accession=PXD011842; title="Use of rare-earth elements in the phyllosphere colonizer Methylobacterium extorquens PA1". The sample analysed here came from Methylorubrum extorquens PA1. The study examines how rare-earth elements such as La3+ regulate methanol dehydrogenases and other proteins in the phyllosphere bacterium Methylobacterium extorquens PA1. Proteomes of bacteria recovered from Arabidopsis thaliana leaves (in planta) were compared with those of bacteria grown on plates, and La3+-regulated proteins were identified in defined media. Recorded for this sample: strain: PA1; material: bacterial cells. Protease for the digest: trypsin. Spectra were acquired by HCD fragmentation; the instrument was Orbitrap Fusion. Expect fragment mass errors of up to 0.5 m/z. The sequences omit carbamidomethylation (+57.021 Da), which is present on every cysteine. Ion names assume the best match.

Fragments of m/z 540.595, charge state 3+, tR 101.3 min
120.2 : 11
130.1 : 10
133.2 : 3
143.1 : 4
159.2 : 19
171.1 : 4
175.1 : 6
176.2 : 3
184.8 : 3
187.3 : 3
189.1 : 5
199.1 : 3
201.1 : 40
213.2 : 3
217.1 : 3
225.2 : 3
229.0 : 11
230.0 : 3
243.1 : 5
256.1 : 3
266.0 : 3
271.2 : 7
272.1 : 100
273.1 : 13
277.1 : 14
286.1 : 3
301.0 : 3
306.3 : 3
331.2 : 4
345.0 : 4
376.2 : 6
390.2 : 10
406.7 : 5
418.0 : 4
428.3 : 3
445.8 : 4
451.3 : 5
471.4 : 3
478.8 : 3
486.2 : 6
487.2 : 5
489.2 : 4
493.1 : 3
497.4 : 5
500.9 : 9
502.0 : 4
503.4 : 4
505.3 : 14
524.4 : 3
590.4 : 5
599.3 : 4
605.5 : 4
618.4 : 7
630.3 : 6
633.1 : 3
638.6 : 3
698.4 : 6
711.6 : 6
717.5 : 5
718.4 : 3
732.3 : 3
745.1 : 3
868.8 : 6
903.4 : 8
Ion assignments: y1 = 175.1, y2 = 272.1, y6 = 630.3, b2 = 229.0, b3 = 376.2, b4 = 505.3, b5 = 618.4, a2 = 201.1, y8 or b7 = 903.4, F immonium = 120.2, W immonium = 159.2
Proposed sequence: DLFEIVWSEGGDPR
Match confidence: confident
Mods: none | Chemical formula: C73H106N18O24 | Monoisotopic mass: 1618.7627 Da | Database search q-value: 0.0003 | From protein: Aspartyl/glutamyl-tRNA(Asn/Gln) amidotransferase subunit B (gatB, A9VWZ8) | Location: 404-417 | Taxon: Methylorubrum extorquens | Neutral mass: 1618.763 Da